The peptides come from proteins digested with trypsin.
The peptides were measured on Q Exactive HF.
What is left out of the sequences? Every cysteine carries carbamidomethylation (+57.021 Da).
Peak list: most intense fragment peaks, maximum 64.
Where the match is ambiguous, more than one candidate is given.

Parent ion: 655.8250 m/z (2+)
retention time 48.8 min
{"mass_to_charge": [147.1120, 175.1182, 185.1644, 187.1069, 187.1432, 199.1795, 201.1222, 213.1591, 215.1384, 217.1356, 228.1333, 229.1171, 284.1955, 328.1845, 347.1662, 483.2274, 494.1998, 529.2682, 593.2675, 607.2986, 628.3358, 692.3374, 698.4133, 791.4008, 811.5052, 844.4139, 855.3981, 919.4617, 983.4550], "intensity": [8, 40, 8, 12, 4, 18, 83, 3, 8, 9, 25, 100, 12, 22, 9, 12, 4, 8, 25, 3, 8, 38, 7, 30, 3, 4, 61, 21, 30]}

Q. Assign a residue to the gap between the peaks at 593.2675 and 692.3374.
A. The gap equals 99.0699 and corresponds to valine (V), which has a residue mass of 99.0684.

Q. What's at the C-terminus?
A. Arginine, symbol R.

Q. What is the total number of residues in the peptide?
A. 11 residues long.

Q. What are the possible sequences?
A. {"DLVQYVVM[+15.9949]GDR": "99%"}

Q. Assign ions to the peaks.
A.
mz,ion
175.1182,y1
347.1662,y3
494.1998,y4
593.2675,y5
692.3374,y6
855.3981,y7
983.4550,y8
229.1171,b2
328.1845,b3
529.2682,y5-CH4SO
628.3358,y6-CH4SO
791.4008,y7-CH4SO
919.4617,y8-CH4SO
483.2274,y8-H2O++
201.1222,a2
185.1644,int LV-CO
213.1591,int LV
228.1333,int VQ

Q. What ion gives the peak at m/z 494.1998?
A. The annotation at m/z 494.1998 is y4, which stands for the last 4 residues (MGDR), charge 1+.

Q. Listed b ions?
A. b2 and b3.

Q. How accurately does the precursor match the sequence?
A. Referenced to the computed m/z of 655.8241, the error is +1.4 ppm.